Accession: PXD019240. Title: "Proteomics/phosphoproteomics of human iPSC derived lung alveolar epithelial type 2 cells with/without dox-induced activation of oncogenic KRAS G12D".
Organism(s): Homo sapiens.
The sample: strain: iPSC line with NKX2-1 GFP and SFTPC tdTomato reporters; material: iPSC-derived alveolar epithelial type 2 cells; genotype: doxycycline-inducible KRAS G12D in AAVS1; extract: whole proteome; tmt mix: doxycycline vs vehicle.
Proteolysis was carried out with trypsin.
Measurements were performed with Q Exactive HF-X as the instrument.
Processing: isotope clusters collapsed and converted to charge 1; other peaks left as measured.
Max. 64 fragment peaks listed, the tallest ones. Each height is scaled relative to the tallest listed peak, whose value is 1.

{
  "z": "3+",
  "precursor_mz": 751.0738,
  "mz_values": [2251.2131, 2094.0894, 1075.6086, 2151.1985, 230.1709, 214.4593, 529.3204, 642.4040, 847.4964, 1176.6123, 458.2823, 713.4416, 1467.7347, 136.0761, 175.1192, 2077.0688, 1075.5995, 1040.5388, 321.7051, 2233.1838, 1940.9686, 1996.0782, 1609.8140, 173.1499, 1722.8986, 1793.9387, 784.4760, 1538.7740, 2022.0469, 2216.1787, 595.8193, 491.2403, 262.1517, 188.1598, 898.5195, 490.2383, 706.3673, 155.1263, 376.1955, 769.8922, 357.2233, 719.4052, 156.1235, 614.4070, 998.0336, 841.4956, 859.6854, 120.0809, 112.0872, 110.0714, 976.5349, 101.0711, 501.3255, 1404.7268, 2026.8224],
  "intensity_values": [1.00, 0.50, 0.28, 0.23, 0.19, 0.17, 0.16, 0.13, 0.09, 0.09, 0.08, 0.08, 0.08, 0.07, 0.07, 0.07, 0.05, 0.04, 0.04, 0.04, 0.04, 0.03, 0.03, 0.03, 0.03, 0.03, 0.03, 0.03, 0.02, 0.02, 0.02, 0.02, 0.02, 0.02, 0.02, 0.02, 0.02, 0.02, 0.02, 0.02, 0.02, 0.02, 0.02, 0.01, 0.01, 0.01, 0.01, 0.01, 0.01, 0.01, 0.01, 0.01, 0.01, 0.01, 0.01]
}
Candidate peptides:
* [TMT6plex]-K[Succinyl]ALAAGGYDVEK[TMT6plex]NNSR | 90%
Molecular formula: C91[13C]8H161N25[15N]2O32 | Explained intensity: 66% | Protein's organism: Homo sapiens | Neutral mass: 2250.200 Da | Order not fixed by the main ion series: none
Assigned peaks:
y1 175.12
y2 262.15
y3 376.20
y4 490.24
y5 847.50
y6 976.53
y7 1075.61
y8 2+ 595.82
y11 1467.73
y12 1538.77
y12 2+ 769.89
y13 1609.81
y14 1722.90
y15 1793.94
b1 458.28
b2 529.32
b3 642.40
b3 2+ 321.71
b4 713.44
b4 2+ 357.22
b5 784.48
b6 841.50
b7 898.52
b9 1176.61
b11 1404.73
a2 501.33
a3 614.41
precursor 2251.21
R-NH3 immonium 112.09
Y immonium 136.08
intact tag 230.17